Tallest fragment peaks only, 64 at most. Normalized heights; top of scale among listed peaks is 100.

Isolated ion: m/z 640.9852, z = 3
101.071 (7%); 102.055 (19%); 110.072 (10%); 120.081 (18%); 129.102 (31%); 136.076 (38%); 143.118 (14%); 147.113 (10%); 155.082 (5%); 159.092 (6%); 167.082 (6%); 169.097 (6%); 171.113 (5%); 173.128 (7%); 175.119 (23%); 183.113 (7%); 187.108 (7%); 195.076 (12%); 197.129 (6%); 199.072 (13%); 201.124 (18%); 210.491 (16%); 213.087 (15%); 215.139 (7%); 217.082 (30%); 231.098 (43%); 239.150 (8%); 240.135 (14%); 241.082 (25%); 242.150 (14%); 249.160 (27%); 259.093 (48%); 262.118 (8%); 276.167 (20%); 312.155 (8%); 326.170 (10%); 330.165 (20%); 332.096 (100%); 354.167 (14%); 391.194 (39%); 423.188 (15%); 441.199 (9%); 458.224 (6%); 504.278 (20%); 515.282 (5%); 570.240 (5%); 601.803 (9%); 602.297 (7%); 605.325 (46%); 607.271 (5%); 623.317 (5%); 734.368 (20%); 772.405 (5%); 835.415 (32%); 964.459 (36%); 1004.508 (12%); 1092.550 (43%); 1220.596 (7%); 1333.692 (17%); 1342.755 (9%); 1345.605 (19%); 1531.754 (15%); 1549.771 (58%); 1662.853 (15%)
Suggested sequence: EEISELQKETETLSER
Match confidence: confident
Modifications: none; Formula: C79H133N21O34; Theoretical neutral mass: 1919.9324 Da; Backbone bonds with an ion: 11 of 15; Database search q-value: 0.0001; Protein match: Peptide chain release factor 1 (prfA, P45872); Residues: 79-94; Protein's organism: Bacillus subtilis; Observed mass: 1919.934 Da; Residues the ladder does not order: S4-E5, L6-Q7, S14-E15
Explained peaks:
101.071 (7%) <Imm-Q>; 102.055 (19%) <a1>; 110.072 (10%) <n/a>; 120.081 (18%) <n/a>; 129.102 (31%) <n/a>; 136.076 (38%) <n/a>; 143.118 (14%) <n/a>; 147.113 (10%) <n/a>; 155.082 (5%) <n/a>; 159.092 (6%) <n/a>; 167.082 (6%) <n/a>; 169.097 (6%) <n/a>; 171.113 (5%) <n/a>; 173.128 (7%) <internal-IS-CO>; 175.119 (23%) <y1>; 183.113 (7%) <internal-IS-H2O>; 187.108 (7%) <n/a>; 195.076 (12%) <n/a>; 197.129 (6%) <internal-TL-H2O>; 199.072 (13%) <internal-SE-H2O>; 201.124 (18%) <internal-IS>; 210.491 (16%) <n/a>; 213.087 (15%) <n/a>; 215.139 (7%) <internal-TL>; 217.082 (30%) <internal-SE>; 231.098 (43%) <a2>; 239.150 (8%) <n/a>; 240.135 (14%) <n/a>; 241.082 (25%) <b2-H2O>; 242.150 (14%) <internal-LQ>; 249.160 (27%) <n/a>; 259.093 (48%) <b2>; 262.118 (8%) <n/a>; 276.167 (20%) <n/a>; 312.155 (8%) <internal-EIS-H2O>; 326.170 (10%) <n/a>; 330.165 (20%) <internal-EIS>; 332.096 (100%) <n/a>; 354.167 (14%) <b3-H2O>; 391.194 (39%) <y3>; 423.188 (15%) <n/a>; 441.199 (9%) <b4-H2O>; 458.224 (6%) <internal-SELQ>; 504.278 (20%) <y4>; 515.282 (5%) <n/a>; 570.240 (5%) <b5-H2O>; 601.803 (9%) <y10-H2O²⁺>; 602.297 (7%) <y10-NH3²⁺>; 605.325 (46%) <y5>; 607.271 (5%) <n/a>; 623.317 (5%) <n/a>; 734.368 (20%) <y6>; 772.405 (5%) <n/a>; 835.415 (32%) <y7>; 964.459 (36%) <y8>; 1004.508 (12%) <n/a>; 1092.550 (43%) <y9>; 1220.596 (7%) <n/a>; 1333.692 (17%) <y11>; 1342.755 (9%) <n/a>; 1345.605 (19%) <n/a>; 1531.754 (15%) <y13-H2O>; 1549.771 (58%) <y13>; 1662.853 (15%) <y14>

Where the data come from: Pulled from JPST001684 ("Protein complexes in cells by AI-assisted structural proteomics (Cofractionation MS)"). Source organism: Bacillus subtilis subsp. subtilis str. 168. The study maps protein–protein interactions in Bacillus subtilis by combining in-cell crosslinking MS, co-fractionation MS and AlphaFold-Multimer structure prediction. In this co-fractionation dataset, lysates of cells crosslinked in vivo with DSSO and of untreated cells (three replicates each) were separated by size exclusion chromatography and fractions analysed by label-free LC-MS/MS to compare co-elution profiles. Sample details: strain: 168. Proteins were digested with trypsin. The measurements were made on Q Exactive.